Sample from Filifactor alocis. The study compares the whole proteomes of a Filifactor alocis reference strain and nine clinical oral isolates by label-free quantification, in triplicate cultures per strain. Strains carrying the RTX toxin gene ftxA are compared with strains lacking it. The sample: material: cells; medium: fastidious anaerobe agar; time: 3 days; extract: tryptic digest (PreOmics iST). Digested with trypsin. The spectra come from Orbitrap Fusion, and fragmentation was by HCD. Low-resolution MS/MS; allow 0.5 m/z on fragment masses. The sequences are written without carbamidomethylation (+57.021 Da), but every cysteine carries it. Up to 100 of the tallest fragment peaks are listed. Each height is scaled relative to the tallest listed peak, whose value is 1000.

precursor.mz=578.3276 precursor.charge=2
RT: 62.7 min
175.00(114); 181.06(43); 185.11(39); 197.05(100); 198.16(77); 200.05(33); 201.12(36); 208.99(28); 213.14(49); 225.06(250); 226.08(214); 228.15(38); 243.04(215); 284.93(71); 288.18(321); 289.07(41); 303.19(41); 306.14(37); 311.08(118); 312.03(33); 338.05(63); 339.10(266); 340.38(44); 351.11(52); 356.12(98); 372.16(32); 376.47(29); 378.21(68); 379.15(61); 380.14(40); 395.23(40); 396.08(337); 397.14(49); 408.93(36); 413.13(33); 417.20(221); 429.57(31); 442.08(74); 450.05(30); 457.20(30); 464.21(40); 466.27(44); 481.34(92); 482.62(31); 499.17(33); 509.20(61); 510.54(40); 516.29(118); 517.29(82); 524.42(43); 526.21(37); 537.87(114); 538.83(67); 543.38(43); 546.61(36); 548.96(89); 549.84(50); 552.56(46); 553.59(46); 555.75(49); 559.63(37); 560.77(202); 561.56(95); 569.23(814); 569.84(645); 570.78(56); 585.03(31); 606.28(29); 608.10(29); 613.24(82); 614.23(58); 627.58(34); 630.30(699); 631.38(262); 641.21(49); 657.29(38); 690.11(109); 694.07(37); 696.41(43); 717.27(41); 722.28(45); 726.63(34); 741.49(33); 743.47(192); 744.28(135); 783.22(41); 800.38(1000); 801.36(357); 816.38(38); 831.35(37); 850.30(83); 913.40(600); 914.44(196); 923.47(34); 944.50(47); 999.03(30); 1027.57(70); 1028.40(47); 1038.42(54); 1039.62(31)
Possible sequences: {"QNLGINVELR": "very strong"}
PTMs: none
Intensity explained: 60%
Bonds covered: 9 of 9
From protein: ABC transporter, substrate-binding protein, family 5 (HMPREF0389_00804, D6GQ29)
Observed mass: 1154.641 Da
Order taken from the database: none
Peaks accounted for: y1 = 175.00; b2-H2O = 225.06; b2 = 243.04; y2 = 288.18; b3-H2O = 338.05; b3-NH3 = 339.10; b3 = 356.12; b4-H2O = 395.23; b4-NH3 = 396.08; b4-NH3+i = 397.14; b4 = 413.13; y3 = 417.20; b5-NH3 = 509.20; y4 = 516.29; b5 = 526.21; prec-H2O²⁺ = 569.23; y5-NH3 = 613.24; y5 = 630.30; y5+i = 631.38; b7-NH3 = 722.28; y6 = 743.47; y7 = 800.38; y7+i = 801.36; b8-H2O = 850.30; y8 = 913.40; y8+i = 914.44; y9 = 1027.57; y9+i = 1028.40